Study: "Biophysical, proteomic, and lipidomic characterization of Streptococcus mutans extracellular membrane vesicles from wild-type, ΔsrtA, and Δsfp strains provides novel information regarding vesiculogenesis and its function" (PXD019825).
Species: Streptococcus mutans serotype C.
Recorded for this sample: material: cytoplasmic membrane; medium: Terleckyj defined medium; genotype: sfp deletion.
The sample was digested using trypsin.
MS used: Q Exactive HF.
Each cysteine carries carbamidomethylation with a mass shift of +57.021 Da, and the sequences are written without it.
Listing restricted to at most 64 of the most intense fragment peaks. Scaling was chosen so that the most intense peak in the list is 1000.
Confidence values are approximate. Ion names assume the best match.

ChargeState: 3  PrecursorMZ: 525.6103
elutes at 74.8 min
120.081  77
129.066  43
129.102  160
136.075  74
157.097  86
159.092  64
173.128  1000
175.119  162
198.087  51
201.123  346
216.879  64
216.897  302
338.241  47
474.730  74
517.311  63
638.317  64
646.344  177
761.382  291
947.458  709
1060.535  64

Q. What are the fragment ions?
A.
129.066 int GA
129.102 int VG-CO
157.097 int VG
159.092 immonium W
173.128 a2
175.119 y1
201.123 b2
517.311 y4
638.317 y11^2
646.344 y5
761.382 y6
947.458 y7
1060.535 y8

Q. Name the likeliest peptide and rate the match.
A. {"SLVGASIWDEVKDR": "99%"}